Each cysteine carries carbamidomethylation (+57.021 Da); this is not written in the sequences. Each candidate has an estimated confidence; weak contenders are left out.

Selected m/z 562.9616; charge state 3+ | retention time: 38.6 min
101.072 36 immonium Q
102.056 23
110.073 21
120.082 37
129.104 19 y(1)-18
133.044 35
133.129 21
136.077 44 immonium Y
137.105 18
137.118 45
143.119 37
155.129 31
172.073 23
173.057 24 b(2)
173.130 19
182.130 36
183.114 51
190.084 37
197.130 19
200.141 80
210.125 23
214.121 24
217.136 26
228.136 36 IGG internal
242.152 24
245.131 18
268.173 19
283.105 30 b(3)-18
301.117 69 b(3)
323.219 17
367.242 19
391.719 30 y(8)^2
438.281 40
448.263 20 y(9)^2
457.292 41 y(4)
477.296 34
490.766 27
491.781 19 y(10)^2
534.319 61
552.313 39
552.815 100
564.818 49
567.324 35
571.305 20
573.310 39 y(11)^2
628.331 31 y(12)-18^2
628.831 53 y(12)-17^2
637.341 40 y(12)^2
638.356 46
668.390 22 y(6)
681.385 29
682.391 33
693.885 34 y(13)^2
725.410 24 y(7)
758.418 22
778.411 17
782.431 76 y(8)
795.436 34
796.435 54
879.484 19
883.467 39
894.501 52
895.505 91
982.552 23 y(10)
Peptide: N(deam)GQIQYSIGGPNPGRK (confidence 0.85); else NGQ(deam)IQYSIGGPNPGRK (confidence 0.10)
Monoisotopic mass: 1685.8485 Da
Explained intensity: 32%
Backbone bonds with an ion: 10 of 15
From protein: NHL repeat-containing protein 2 (NHLRC2, Q8NBF2)
Protein positions: 254-269
Protein's organism: Homo sapiens
Precursor neutral mass: 1685.863 Da
Order taken from the database: N1-G2, P11-N12, P13-K16

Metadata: The sample was obtained from Homo sapiens. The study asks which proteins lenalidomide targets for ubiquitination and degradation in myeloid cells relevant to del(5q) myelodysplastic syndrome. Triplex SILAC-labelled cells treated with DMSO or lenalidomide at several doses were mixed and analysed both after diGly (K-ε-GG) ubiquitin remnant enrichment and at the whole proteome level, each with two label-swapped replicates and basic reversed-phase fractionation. Peptides were produced with trypsin as the protease. Fragmentation mode: HCD.